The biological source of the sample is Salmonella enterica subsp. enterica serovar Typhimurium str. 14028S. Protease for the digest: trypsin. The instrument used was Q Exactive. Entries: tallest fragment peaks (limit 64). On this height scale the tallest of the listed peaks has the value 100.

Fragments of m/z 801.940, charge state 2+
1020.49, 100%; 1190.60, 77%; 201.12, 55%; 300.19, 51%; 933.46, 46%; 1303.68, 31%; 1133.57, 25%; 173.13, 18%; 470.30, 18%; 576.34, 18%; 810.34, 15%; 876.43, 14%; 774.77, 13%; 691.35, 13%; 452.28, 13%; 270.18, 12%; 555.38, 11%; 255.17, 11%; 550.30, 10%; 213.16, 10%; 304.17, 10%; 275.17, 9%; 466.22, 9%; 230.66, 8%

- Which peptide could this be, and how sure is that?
  SLVLGISGGQDSTLAGK
Reliability: very high

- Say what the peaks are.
  1020.49 is y11 | 1190.60 is y13 | 201.12 is b2 | 300.19 is b3 | 933.46 is y10 | 1303.68 is y14 | 1133.57 is y12 | 173.13 is a2 | 470.30 is b5 | 576.34 is y6 | 876.43 is y9 | 691.35 is y7 | 452.28 is b5-H2O | 270.18 is int(VLG) | 213.16 is int(LV) | 275.17 is y3

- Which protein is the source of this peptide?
  NH(3)-dependent NAD(+) synthetase (nadE, Q8ZPU5, Salmonella typhimurium), residues 42 to 58 (other genes whose proteins hold it: 4).

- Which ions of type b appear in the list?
  b2, b3 and b5.

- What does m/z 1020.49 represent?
  At m/z 1020.49: y11, corresponding to the last 11 residues (SGGQDSTLAGK), charge 1+.

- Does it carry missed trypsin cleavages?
  It has none.